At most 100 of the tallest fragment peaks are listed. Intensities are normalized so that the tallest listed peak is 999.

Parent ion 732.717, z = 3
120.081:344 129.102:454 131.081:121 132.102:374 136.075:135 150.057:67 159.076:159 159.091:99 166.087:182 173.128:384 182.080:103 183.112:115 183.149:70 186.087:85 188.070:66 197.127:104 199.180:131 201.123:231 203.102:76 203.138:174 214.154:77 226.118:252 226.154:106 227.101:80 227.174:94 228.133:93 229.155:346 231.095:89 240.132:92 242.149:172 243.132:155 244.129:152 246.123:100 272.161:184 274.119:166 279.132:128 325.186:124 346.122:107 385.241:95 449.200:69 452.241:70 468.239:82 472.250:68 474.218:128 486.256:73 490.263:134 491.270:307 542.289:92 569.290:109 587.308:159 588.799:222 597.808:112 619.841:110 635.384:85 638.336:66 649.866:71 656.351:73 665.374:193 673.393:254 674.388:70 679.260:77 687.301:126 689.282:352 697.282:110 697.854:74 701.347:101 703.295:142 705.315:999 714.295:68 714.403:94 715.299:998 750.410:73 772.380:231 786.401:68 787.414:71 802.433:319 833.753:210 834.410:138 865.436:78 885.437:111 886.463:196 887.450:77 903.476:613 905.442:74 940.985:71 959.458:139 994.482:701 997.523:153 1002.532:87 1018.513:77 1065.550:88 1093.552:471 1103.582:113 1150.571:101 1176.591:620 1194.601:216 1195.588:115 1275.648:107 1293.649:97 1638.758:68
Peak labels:
mz,ion
132.102,y1 +L
203.138,y2 +A
673.393,y6
802.433,y7 +E
903.476,y8 +T
452.241,y8^2
1002.532,y9 +V
1103.582,y10 +T
159.076,b2 +SA
272.161,b3 +L
385.241,b4 +I
635.384,b6 +LH
750.410,b7 +D
865.436,b8 +D
994.482,b9 +E
1093.552,b10 +V
1194.601,b11 +T
597.808,b11^2
1293.649,b12 +V
697.854,b13^2 +T
1638.758,b15 +ED
997.523,b18^2 +KIN
656.351,y6-NH3
886.463,y8-NH3
772.380,y14-H2O^2
1176.591,b11-H2O
588.799,b11-H2O^2
1275.648,b12-H2O
638.336,b12-H2O^2
131.081,a2
1065.550,a10
346.122,int(TED)
474.218,int(TEDK)
486.256,int(EDKI)
Best hit: SALILHDDEVTVTEDKINAL
Match confidence: confident
Modified residues: none
Molecular formula: C95H158N24O35
Calculated mass: 2195.1321 Da
Explained intensity: 38%
Bond coverage: 15 of 19
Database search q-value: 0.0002
Protein match: Large ribosomal subunit protein P1 (RPLP1, P05386)
Protein positions: 12-31
Organism: Homo sapiens

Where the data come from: The sample analysed here came from Homo sapiens. Sample details: strain: HEK 293T; extract: chymotrypsin digest. Proteolysis was carried out with chymotrypsin. Acquired on Q Exactive with HCD.